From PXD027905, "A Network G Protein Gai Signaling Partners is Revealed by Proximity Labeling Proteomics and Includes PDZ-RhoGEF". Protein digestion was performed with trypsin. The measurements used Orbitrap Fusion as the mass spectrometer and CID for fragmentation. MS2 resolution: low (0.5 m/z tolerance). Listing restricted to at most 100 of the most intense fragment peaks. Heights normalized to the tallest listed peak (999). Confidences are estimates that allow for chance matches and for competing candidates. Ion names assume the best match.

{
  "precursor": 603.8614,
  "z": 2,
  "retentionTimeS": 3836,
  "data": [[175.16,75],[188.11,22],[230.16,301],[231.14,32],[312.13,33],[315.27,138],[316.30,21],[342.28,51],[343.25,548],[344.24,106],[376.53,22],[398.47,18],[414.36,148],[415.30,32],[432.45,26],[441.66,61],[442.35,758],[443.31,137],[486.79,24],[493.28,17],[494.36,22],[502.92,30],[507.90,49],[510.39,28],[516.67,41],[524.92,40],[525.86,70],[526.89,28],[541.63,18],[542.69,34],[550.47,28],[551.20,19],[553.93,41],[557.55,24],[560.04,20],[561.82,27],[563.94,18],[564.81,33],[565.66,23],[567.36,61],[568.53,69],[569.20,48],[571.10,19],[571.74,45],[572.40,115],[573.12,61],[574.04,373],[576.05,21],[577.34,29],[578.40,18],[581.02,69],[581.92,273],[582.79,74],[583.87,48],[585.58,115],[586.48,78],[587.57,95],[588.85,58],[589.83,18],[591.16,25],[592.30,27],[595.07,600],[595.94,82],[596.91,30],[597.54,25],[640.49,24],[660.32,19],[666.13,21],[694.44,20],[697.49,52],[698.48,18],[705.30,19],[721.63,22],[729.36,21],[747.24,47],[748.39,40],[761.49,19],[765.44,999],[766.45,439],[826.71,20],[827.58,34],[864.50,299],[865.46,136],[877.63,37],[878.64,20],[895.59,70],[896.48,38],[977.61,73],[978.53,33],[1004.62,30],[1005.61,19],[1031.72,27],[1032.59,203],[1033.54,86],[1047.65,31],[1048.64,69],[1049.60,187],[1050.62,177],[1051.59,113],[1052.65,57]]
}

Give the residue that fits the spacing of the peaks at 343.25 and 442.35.
The gap equals 99.10 and corresponds to valine (V), which has a residue mass of 99.07.

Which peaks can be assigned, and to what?
175.16 (y1+), 312.13 (y2+), 510.39 (y4+), 567.36 (y5+), 765.44 (y7+), 864.50 (y8+), 343.25 (b1+), 442.35 (b2+), 640.49 (b4+), 697.49 (b5+), 895.59 (b7+), 1032.59 (b8+), 877.63 (b7-H2O+), 315.27 (a1+), 414.36 (a2+), 1004.62 (a8+), 595.07 (precursor-H2O++), 443.31 (b2+ M+1), 698.48 (b5+ M+1), 766.45 (y7+ M+1), 865.46 (y8+ M+1), 878.64 (b7-H2O+ M+1), 896.48 (b7+ M+1), 1033.54 (b8+ M+1)

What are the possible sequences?
(+229.16)-LVPTGPTHR, probability 95%

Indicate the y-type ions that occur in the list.
y1, y2, y4, y5, y7 and y8.